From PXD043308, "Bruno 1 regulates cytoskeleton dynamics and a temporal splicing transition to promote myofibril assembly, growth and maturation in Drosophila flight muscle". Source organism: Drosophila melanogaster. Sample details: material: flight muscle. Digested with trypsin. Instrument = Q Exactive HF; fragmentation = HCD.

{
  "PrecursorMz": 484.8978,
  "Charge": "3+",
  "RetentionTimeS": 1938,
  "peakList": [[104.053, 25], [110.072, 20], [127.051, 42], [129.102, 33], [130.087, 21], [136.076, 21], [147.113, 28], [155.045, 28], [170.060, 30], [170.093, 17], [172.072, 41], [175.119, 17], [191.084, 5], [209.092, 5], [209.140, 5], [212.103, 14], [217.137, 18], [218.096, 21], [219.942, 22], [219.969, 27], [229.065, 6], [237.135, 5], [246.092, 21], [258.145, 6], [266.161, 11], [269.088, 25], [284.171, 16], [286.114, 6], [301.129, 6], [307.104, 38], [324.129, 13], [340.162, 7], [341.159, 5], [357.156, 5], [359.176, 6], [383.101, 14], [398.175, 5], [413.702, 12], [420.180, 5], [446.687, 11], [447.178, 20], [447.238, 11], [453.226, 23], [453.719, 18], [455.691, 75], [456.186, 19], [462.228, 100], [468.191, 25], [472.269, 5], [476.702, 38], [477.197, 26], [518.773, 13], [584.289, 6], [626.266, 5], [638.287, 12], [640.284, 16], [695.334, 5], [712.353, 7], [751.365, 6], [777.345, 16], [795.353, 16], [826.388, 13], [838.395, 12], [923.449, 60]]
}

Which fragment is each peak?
{"y1": 147.113, "y2": 284.171, "y3": 447.238, "y4": 584.289, "y5": 712.353, "y6": 826.388, "y6 2+": 413.702, "y7": 923.449, "y7 2+": 462.228, "y8 2+": 518.773, "b2": 172.072, "b3": 286.114, "y1-H2O": 129.102, "y1-NH3": 130.087, "y2-H2O": 266.161, "y5-NH3": 695.334, "y7-NH3 2+": 453.719, "b2-NH3": 155.045, "b3-NH3": 269.088, "int(PNQ)": 340.162, "int(NMI)": 359.176, "int(PNQHY)": 640.284, "int(PNQHYH)": 777.345, "M immonium": 104.053, "H immonium": 110.072, "Y immonium": 136.076}

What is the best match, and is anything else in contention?
GNNMIPNQHYHK, confident, 99%

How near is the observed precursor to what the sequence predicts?
Theoretical m/z 484.8982; mass error -0.9 ppm.

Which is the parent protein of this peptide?
Large ribosomal subunit protein eL13 (RpL13, P41126), residues 4 to 15.

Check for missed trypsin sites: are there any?
None were missed.

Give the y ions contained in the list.
y1, y2, y3, y4, y5, y6, y7 and y8.